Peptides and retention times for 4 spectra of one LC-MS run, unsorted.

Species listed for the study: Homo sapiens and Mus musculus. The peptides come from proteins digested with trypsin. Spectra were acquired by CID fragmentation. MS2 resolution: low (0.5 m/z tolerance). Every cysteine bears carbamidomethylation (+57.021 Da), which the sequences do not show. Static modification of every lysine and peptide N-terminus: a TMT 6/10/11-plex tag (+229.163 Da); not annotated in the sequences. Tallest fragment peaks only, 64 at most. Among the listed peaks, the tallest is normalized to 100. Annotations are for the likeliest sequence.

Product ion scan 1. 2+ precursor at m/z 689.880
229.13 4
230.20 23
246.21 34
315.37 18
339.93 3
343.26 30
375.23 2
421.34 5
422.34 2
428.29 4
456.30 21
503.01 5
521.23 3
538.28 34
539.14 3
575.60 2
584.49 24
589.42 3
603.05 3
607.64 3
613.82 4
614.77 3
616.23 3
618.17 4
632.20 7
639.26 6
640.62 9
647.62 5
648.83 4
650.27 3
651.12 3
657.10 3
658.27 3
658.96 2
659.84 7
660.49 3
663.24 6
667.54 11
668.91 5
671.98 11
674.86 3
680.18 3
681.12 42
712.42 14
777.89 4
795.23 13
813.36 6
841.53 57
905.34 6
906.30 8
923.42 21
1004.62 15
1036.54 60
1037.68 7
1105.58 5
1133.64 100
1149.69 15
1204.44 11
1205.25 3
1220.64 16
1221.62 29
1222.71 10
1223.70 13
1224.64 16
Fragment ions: 229.13 [y2-17] | 246.21 [y2] | 315.37 [a1] | 343.26 [b1] | 375.23 [y3] | 428.29 [a2] | 456.30 [b2] | 521.23 [y4-17] | 538.28 [y4] | 539.14 [y4 iso1] | 584.49 [b3] | 650.27 [y5-17] | 681.12 [prec-18^2] | 712.42 [b4] | 795.23 [y6] | 841.53 [b5] | 905.34 [y7-18] | 923.42 [y7] | 1004.62 [b6] | 1036.54 [y8] | 1037.68 [y8 iso1] | 1105.58 [a7] | 1133.64 [b7]
Shortlist:
#1 IIQQEYEAR [very high]
Elution time: 20.9 minutes

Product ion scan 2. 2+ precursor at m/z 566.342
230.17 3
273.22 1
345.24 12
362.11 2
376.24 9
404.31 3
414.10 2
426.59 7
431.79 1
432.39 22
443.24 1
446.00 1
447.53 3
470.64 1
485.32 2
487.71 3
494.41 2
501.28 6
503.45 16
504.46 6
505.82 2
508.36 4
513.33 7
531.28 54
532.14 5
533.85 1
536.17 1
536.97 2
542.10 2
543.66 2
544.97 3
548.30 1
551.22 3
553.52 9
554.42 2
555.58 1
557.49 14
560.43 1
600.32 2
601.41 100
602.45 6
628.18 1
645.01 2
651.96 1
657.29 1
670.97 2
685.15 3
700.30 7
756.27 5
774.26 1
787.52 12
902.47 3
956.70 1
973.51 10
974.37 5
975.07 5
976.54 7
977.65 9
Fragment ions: 345.24 [b1] | 376.24 [y1] | 404.31 [a2] | 432.39 [b2] | 447.53 [y2] | 503.45 [a3] | 513.33 [b3-18] | 531.28 [b3] | 532.14 [b3 iso1] | 557.49 [prec-18^2] | 601.41 [y4] | 602.45 [y4 iso1] | 756.27 [b6] | 787.52 [y6]
Shortlist:
#1 DSVPGAK [very high]
Elution time: 11.8 minutes

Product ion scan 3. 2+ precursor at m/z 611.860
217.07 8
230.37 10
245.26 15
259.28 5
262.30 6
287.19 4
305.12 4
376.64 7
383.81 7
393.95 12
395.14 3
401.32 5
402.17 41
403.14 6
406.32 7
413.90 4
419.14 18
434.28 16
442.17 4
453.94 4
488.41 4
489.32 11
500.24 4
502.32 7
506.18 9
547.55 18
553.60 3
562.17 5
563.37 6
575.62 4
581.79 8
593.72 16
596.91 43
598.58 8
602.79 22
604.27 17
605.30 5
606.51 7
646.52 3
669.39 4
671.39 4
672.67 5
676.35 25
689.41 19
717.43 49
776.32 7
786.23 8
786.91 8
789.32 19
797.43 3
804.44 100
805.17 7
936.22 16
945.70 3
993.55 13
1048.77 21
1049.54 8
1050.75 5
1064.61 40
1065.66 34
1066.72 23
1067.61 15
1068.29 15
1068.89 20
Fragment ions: 259.28 [a1] | 287.19 [b1] | 305.12 [y2-17] | 401.32 [y3-18] | 402.17 [y3-17] | 403.14 [y3-17 iso1] | 406.32 [a2] | 419.14 [y3] | 434.28 [b2] | 506.18 [y4] | 547.55 [b3] | 602.79 [prec-18^2] | 604.27 [b4] | 605.30 [b4 iso1] | 676.35 [y6] | 689.41 [a5] | 717.43 [b5] | 789.32 [y7] | 804.44 [b6] | 1048.77 [b8]
Shortlist:
#1 GFLGLSPFR [very high]
Elution time: 72.9 minutes

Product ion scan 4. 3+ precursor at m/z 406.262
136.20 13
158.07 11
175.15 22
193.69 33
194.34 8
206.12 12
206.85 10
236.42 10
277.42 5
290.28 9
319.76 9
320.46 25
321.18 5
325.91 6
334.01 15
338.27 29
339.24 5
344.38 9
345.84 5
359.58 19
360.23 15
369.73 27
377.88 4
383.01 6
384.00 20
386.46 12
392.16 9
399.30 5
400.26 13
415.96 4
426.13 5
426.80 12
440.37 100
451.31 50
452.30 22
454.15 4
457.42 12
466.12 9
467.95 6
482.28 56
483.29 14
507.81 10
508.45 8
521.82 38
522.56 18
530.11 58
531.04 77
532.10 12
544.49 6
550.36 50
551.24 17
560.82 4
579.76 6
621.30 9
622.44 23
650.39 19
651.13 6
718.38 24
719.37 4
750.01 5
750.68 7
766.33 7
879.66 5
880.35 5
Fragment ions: 136.20 [imm. Y] | 158.07 [y1-17] | 175.15 [y1] | 193.69 [b1^2] | 321.18 [y2-17] | 338.27 [y2] | 384.00 [b5^2] | 400.26 [prec-18^3] | 440.37 [b6^2] | 451.31 [y3] | 521.82 [b7^2] | 550.36 [y4] | 551.24 [y4 iso1] | 621.30 [y5] | 718.38 [y6] | 719.37 [y6 iso1] | 879.66 [b6]
Shortlist:
#1 RIPAVIYR [very high]
Elution time: 26.7 minutes